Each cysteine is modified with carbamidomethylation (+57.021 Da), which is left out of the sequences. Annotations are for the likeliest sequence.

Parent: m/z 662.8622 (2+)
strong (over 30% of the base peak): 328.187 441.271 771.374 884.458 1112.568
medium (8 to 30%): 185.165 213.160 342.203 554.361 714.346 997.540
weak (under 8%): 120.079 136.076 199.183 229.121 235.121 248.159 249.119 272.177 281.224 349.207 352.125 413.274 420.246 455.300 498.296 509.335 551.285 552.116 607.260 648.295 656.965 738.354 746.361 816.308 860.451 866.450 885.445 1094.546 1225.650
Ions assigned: 884.458 y7, 997.540 y8 +L, 1112.568 y9 +D, 1225.650 y10 +I, 213.160 b2 +VI, 328.187 b3 +D, 441.271 b4 +L, 866.450 y7-H2O, 185.165 a2, 413.274 a4, 229.121 int. ID, 342.203 int. IDL, 136.076 immonium Y
Best hit: VIDLM(ox)LEKGYK
P(correct): 0.50
Alternative assignments: VIDLLM(ox)EKGYK, 0.40
Precursor neutral mass: 1323.710 Da

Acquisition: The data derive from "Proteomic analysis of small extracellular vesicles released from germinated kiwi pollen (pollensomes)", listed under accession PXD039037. Species of origin: Actinidia chinensis. Extracellular vesicles (pollensomes) were isolated from the medium of kiwi pollen germinated in vitro and profiled by proteomics. The aim was to characterise the vesicle proteome and its markers such as ALIX homolog. Recorded for this sample: material: extracellular vesicles from pollen; treatment: germinated pollen; medium: germination medium (10% sucrose, boric acid, calcium nitrate). Proteins were digested with trypsin. Run on TripleTOF 6600.